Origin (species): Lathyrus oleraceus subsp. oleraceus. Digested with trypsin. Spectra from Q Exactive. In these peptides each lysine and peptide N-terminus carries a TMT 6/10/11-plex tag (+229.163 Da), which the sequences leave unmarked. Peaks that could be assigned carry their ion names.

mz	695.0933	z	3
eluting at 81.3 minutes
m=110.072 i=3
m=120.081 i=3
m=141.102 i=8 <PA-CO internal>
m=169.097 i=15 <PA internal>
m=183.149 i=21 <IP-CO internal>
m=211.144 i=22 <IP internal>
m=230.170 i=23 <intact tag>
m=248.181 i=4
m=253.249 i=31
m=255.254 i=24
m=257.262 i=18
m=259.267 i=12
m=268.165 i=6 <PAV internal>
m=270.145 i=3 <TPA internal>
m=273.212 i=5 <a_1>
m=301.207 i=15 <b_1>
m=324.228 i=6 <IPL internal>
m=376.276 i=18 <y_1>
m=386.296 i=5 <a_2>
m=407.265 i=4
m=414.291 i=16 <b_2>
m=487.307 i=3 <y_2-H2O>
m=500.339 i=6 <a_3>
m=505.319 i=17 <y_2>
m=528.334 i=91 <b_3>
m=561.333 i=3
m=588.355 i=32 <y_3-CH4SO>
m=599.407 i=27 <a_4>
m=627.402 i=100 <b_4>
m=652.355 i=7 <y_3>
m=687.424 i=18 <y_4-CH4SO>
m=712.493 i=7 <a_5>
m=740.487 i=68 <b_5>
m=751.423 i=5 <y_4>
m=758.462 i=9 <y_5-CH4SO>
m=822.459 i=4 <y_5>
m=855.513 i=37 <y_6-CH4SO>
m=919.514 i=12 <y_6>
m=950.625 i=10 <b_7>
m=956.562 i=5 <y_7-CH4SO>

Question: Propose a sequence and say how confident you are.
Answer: {"AINVIPLLTPAVM(ox)EK": "99%"}